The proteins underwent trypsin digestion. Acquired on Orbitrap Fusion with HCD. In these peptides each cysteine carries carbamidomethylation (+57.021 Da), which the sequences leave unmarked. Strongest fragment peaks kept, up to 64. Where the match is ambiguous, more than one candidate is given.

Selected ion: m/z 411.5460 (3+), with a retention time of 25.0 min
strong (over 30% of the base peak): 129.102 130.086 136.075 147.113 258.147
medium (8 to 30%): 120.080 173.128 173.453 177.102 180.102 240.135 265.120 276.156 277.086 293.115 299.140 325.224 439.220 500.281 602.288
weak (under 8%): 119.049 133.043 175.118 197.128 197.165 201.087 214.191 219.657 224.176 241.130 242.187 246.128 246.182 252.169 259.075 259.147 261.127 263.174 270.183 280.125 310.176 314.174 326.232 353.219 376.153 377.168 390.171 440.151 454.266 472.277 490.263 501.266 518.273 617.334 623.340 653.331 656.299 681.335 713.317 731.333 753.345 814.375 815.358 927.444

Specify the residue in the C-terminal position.
Lysine (K).

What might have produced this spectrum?
* LKIM(+15.99)EYYEK: very high

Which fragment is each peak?
y1-H2O	129.102
y1-NH3	130.086
imm(Y)	136.075
y1	147.113
a2	214.191
b2-H2O	224.176
b2	242.187
y2-H2O	258.147
y2	276.156
internal IM(+15.99)E	390.171
y3	439.220
internal M(+15.99)EY	440.151
y4	602.288
y5-H2O	713.317
y5	731.333
y7-CH4SO	927.444

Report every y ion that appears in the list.
y1, y2, y3, y4 and y5.

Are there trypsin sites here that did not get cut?
Cleavage did not occur after K2; the total is 1.

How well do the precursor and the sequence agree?
The mass error is +0.3 ppm, as the calculated m/z is 411.5459.

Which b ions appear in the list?
b2.